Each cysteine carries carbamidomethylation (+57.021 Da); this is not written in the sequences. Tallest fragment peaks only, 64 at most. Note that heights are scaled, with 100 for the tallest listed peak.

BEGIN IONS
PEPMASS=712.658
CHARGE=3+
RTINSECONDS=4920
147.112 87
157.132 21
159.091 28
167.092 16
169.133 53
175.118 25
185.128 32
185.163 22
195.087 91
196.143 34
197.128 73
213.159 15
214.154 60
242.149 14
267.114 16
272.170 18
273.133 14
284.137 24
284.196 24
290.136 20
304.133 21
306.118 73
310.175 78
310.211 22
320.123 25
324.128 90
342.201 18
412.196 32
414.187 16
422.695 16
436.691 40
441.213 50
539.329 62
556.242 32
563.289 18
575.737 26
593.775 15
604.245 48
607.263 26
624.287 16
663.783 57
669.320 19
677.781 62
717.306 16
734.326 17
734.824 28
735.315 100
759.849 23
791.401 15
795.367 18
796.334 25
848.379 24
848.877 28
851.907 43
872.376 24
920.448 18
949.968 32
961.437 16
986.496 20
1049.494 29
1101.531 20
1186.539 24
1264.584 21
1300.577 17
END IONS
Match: HGEPWQHYDGFILDMYK
Match probability: 99%
Runners-up: nothing close
Modified residues: none; Calculated mass: 2134.9571 Da; Bond coverage: 14 of 16; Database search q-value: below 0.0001; Protein: Putative NiFe hydrogenase large subunit (NITMOv2_1640, A0A088NAA0); Location: 369-385; Organism: Nitrospira moscoviensis; Measured neutral mass: 2134.952 Da; Order taken from the database: H1-G2, P4-W5
Marked peaks: [(735.315, "b6+"), (195.087, "b2+"), (324.128, "b3+"), (147.112, "y1+"), (310.175, "y2+"), (306.118, "b3-H2O+"), (677.781, "b11++"), (441.213, "y3+"), (604.245, "b10++"), (436.691, "b7++"), (556.242, "y4+"), (412.196, "internal PWQ"), (734.824, "b12++ 13C"), (159.091, "immonium W"), (848.877, "b14++ 13C"), (575.737, "b9++"), (607.263, "b5+"), (320.123, "internal DGF"), (284.137, "internal PW"), (848.379, "b14++"), (872.376, "b7+"), (304.133, "b5++"), (1264.584, "y10+"), (1101.531, "y9+"), (986.496, "y8+"), (669.320, "y5+"), (342.201, "internal ILD"), (734.326, "b12++"), (717.306, "b6-H2O+"), (167.092, "a2+"), (624.287, "y10-NH3++")]

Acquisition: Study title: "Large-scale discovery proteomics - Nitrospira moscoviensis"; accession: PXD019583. Sample organism: Nitrospira moscoviensis. Recorded for this sample: run type: fraction series; strain: M-1; genome: NZ_CP011801.1; material: cells; medium: NOB mineral salts medium with nitrite; setting: membrane bioreactor, steady state; extract: soluble protein fraction, high pH reversed-phase fractionated; fraction: high pH fraction 6. Proteins were digested with trypsin. Instrument used: Q Exactive.